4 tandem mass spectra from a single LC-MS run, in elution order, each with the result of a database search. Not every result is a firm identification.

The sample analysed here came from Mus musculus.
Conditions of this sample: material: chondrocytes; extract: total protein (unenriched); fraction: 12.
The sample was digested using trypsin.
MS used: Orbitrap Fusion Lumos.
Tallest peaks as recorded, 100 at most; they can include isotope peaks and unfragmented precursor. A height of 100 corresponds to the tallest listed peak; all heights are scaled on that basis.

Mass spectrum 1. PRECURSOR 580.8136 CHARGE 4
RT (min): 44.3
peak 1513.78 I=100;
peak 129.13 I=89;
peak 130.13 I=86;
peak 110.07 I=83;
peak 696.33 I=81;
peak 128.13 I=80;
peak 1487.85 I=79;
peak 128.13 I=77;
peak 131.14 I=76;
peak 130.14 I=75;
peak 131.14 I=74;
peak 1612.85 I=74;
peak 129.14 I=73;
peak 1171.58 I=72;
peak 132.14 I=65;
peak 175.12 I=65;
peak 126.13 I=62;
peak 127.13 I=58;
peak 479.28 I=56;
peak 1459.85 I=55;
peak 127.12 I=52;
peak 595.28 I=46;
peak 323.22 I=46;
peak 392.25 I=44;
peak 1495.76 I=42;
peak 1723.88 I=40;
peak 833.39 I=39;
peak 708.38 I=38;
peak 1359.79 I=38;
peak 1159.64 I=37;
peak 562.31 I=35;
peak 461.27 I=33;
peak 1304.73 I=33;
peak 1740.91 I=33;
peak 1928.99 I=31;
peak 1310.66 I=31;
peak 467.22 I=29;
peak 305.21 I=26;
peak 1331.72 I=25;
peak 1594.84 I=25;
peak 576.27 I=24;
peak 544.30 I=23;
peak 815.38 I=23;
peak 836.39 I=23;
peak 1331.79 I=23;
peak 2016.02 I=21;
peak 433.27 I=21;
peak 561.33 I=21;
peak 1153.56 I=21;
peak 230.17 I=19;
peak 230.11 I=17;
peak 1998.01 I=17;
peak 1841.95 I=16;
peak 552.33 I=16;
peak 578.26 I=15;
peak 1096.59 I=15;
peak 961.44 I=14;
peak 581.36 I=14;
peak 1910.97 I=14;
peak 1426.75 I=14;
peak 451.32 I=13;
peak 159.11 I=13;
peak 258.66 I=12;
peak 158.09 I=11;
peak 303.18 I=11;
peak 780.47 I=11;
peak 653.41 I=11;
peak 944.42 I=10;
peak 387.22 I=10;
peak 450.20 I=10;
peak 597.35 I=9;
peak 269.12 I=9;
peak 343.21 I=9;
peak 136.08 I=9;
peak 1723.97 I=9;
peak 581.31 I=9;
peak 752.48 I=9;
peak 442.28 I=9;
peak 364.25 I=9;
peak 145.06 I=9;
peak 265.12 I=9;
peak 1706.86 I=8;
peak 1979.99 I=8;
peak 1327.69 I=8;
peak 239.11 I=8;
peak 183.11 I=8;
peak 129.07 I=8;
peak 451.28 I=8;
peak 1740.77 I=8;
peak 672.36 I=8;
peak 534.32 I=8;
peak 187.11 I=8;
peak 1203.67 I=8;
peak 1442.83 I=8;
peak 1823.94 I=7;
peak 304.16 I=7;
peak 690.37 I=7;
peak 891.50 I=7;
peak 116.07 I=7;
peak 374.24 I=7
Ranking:
1. [TMTpro]-SSTQVSVRPLQHTQYER (confident, 99%)
Mods: a TMTpro tag on the N-terminus; Matched intensity: 81%; Cleavages seen: 15 of 16
Marked peaks:
immonium H: 110.07
tag reporter: 126.13
tag reporter: 127.12
tag reporter: 127.13
tag reporter: 128.13
tag reporter: 128.13
tag reporter: 129.13
tag reporter: 129.14
tag reporter: 130.13
tag reporter: 130.14
tag reporter: 131.14
tag reporter: 131.14
tag reporter: 132.14
immonium Y: 136.08
y1-NH3: 158.09
int. VS-CO: 159.11
y1: 175.12
int. VS: 187.11
int. TQ: 230.11
int. HT: 239.11
y2: 304.16
intact tag: 305.21
int. SVR: 343.21
a1: 364.25
b1: 392.25
int. VSVR: 442.28
y3-NH3: 450.20
a2: 451.28
b2-H2O: 461.27
y3: 467.22
b2: 479.28
a3: 552.33
b3-H2O: 562.31
y4-NH3: 578.26
y4: 595.28
b4-H2O: 690.37
y5: 696.33
b4: 708.38
y6-H2O: 815.38
y6: 833.39
y7-NH3: 944.42
y7: 961.44
y9-H2O: 1153.56
y9: 1171.58
y10-NH3: 1310.66
y10: 1327.69
a10: 1331.79
b10: 1359.79
y11: 1426.75
a11: 1459.85
b11: 1487.85
y12-H2O: 1495.76
y12: 1513.78
y13-H2O: 1594.84
y13: 1612.85
y14-NH3: 1723.88
y14: 1740.91
y15-H2O: 1823.94
y15: 1841.95
y16-H2O: 1910.97
y16: 1928.99

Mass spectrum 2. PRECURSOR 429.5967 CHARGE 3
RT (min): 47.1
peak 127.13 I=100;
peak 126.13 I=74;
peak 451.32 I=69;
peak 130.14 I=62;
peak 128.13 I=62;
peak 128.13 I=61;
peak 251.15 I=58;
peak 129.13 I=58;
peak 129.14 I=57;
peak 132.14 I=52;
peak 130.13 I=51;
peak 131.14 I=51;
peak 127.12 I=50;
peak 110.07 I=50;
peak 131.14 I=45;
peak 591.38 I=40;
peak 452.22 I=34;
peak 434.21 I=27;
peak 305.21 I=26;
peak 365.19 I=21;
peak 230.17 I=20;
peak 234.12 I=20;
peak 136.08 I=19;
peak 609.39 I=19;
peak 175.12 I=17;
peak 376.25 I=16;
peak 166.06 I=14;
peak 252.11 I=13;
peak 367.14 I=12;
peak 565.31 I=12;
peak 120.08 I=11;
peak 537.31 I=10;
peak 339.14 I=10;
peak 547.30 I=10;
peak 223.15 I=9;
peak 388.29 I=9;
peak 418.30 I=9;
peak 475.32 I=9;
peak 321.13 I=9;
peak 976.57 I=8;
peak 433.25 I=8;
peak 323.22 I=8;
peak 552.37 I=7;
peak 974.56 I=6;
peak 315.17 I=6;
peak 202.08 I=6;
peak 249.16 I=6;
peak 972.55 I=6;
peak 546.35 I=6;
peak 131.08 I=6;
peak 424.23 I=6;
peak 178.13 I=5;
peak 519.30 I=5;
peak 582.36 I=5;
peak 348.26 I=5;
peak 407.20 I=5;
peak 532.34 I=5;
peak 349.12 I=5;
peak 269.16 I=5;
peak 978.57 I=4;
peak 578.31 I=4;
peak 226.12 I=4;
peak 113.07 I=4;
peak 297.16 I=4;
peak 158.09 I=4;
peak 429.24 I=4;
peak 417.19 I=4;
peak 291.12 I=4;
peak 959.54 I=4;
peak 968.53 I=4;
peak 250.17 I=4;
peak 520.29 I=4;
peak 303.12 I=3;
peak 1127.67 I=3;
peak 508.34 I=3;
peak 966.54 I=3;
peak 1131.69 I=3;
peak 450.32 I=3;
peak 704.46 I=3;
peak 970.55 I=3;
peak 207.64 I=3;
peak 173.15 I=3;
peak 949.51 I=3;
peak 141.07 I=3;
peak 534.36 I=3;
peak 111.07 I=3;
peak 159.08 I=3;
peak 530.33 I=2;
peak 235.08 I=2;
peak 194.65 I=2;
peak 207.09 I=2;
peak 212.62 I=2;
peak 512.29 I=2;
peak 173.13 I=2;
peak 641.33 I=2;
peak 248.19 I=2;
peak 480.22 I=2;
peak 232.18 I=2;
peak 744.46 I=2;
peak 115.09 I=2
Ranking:
1. LHNSLIGTK[TMTpro] (confident, 99%)
Mods: a TMTpro tag on K9; Matched intensity: 77%; Cleavages seen: 7 of 8
Marked peaks:
immonium H: 110.07
immonium H iso1: 111.07
tag reporter: 126.13
tag reporter: 127.12
tag reporter: 127.13
tag reporter: 128.13
tag reporter: 128.13
tag reporter: 129.13
tag reporter: 129.14
tag reporter: 130.13
tag reporter: 130.14
int. GT-CO: 131.08
tag reporter: 131.14
tag reporter: 131.14
tag reporter: 132.14
int. GT-H2O: 141.07
int. GT: 159.08
int. NS: 202.08
a2: 223.15
b2: 251.15
int. HN: 252.11
int. NSL-H2O: 297.16
intact tag: 305.21
int. NSL: 315.17
int. HNS-H2O: 321.13
int. HNS: 339.14
b3: 365.19
a4: 424.23
b4-H2O: 434.21
y1: 451.32
b4: 452.22
y2-H2O: 534.36
a5: 537.31
b5-H2O: 547.30
y2: 552.37
b5: 565.31
y3-H2O: 591.38
y3: 609.39
y4-H2O: 704.46

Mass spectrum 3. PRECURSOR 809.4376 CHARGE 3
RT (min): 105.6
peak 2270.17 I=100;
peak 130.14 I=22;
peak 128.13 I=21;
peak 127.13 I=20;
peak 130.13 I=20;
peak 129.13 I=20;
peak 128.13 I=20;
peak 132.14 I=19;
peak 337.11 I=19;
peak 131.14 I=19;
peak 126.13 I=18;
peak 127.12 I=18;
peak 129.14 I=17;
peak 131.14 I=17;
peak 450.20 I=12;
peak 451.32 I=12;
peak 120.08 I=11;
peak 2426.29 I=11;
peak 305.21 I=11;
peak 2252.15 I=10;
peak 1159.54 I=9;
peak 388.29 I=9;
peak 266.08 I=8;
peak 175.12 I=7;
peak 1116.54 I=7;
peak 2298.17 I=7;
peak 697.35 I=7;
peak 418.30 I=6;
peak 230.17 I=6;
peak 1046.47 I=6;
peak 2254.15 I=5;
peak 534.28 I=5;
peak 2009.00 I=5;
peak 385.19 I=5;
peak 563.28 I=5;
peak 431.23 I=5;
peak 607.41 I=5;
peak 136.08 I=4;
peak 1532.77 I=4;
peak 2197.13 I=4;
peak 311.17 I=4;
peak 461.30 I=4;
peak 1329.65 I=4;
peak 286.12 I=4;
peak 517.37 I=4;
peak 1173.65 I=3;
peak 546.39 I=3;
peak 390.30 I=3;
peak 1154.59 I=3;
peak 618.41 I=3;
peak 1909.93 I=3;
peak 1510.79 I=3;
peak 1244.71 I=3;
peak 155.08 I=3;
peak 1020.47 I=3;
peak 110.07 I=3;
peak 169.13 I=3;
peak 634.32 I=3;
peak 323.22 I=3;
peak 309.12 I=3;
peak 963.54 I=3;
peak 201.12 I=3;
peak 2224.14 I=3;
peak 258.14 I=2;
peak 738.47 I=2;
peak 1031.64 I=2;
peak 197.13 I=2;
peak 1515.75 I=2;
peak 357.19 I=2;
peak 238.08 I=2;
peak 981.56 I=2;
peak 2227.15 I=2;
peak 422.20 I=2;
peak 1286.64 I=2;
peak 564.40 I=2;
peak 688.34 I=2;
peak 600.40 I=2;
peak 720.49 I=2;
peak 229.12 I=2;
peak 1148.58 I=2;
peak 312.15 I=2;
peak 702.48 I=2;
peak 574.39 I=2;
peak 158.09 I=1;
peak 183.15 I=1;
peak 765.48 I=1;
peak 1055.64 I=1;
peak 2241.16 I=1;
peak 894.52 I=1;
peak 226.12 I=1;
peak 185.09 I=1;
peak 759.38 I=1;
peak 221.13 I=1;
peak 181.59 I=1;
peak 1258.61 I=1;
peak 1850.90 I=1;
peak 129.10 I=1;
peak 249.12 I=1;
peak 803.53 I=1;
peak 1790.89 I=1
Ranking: not identified

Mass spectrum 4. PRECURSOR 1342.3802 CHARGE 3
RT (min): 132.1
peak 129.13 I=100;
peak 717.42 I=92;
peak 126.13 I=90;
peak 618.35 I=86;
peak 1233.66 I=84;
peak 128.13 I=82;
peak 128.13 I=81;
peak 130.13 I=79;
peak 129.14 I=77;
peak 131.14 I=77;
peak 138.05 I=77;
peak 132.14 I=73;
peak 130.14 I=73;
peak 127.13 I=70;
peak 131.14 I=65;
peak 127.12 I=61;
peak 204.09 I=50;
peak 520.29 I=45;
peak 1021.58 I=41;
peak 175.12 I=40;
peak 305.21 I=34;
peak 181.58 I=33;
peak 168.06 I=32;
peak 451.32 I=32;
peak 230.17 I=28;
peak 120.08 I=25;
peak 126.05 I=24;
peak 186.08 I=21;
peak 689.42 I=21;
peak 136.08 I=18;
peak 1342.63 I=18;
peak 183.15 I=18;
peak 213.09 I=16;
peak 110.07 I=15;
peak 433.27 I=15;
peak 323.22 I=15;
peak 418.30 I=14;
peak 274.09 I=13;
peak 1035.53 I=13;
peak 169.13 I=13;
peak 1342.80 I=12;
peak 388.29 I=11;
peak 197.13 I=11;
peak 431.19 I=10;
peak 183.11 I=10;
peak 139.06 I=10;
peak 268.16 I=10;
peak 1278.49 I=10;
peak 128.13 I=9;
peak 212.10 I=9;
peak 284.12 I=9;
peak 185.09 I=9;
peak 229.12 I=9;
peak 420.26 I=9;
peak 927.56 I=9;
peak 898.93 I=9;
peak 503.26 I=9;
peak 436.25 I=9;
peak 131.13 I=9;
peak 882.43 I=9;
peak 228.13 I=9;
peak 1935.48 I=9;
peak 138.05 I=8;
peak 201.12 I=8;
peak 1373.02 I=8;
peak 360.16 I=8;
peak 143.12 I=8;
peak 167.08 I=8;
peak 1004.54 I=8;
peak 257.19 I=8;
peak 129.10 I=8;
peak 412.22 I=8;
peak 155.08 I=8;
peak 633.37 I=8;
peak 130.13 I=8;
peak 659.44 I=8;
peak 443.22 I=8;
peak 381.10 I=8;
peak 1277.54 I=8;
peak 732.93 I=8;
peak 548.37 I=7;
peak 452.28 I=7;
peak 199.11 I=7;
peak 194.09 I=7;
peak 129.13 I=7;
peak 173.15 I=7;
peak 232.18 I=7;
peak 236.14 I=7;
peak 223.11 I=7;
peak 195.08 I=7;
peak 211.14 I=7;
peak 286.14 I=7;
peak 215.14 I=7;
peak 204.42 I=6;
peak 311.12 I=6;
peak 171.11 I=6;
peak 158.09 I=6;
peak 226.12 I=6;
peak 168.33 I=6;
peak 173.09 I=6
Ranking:
1. [TMTpro]-QGGAVPIGIGIGNADISEM[Oxidation]QTISFIPDFAVAIPTFR selected as M+2 (fairly confident, 85%)
Mods: a TMTpro tag on the N-terminus and oxidation on M19; Matched intensity: 65%; Cleavages seen: 10 of 35
Marked peaks:
immonium F: 120.08
tag reporter: 126.13
tag reporter: 127.12
tag reporter: 127.13
tag reporter: 128.13
tag reporter: 128.13
tag reporter: 128.13
tag reporter: 129.13
tag reporter: 129.13
tag reporter: 129.14
tag reporter: 130.13
tag reporter: 130.13
tag reporter: 130.14
tag reporter: 131.13
tag reporter: 131.14
tag reporter: 131.14
tag reporter: 132.14
y1-NH3: 158.09
y1: 175.12
int. GAV: 228.13
int. AVP: 268.16
intact tag: 305.21
int. PDF: 360.16
int. PDFA: 431.19
b1: 433.27
y4-NH3: 503.26
y4: 520.29
b4: 618.35
y5: 633.37
a5: 689.42
b5: 717.42
b7: 927.56
y9: 1021.58
y18 2+: 1035.53
y11: 1233.66